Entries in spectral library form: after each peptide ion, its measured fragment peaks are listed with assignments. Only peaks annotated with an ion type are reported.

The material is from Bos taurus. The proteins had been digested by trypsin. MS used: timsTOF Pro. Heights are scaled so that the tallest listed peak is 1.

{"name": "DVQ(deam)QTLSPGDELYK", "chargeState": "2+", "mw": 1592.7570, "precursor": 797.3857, "mz": [310.177,316.148,344.147,357.174,423.258,455.181,472.203,552.299,555.243,556.225,573.251,616.812,617.315,625.817,667.324,668.324,681.337,681.827,686.334,690.338,724.354,755.355,756.332,773.365,788.378,788.879,821.401,890.417,908.433,1021.515,1122.567,1250.633], "intensity": [0.04,0.02,0.12,0.02,0.04,0.02,0.17,0.05,0.19,0.03,0.39,0.07,0.07,0.12,0.03,0.36,0.03,0.09,0.22,0.15,0.03,0.15,0.03,0.31,0.24,0.31,1.00,0.02,0.82,0.36,0.22,0.04], "assignment": ["y2","a3","b3","int. VQ(deam)Q","y3","b4-NH3","b4","y4","b5-H2O","b5-NH3","b5","y11-H2O 2+","y11-H2O 2+ M+1","y11 2+","y5","b6-H2O","y12-H2O 2+","y12-NH3 2+","b6","y12 2+","y6","b7-H2O","b7-NH3","b7","prec-H2O 2+","prec-NH3 2+","y7","y8-H2O","y8","y9","y10","y11"]}
How sure: secure, 99%

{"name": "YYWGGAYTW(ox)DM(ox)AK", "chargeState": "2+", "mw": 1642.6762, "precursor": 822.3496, "mz": [299.142,322.157,327.135,350.150,480.212,513.213,570.232,650.275,650.769,659.280,682.298,698.305,740.820,783.335,813.335,946.393,1017.432,1074.456,1131.478,1317.560,1318.553], "intensity": [0.18,0.04,0.24,0.04,0.11,0.15,0.12,0.05,0.15,1.00,0.06,0.05,0.05,0.20,0.04,0.15,0.10,0.11,0.29,0.09,0.09], "assignment": ["a2","int. YW-CO","b2","int. YW","y4","b3","b4","y11-H2O 2+","y11-NH3 2+","y11 2+","y5","b6","y12 2+","y6","prec-H2O 2+","y7","y8","y9","y10","y11","y11 M+1"]}
How sure: probable, 90%

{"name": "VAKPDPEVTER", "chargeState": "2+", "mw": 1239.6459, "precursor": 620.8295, "mz": [299.208,365.685,396.260,405.213,471.731,511.293,535.777,571.292,611.818,612.314,712.360,730.373,845.409,942.452,1124.557], "intensity": [0.04,0.02,0.02,0.03,0.07,0.11,0.51,0.08,0.01,0.03,0.02,0.51,0.03,1.00,0.01], "assignment": ["b3","y6 2+","b4","y3","y8 2+","b5","y9 2+","y10 2+","prec-H2O 2+","prec-NH3 2+","y6-H2O","y6","y7","y8","y10-NH3"]}
How sure: secure, 99%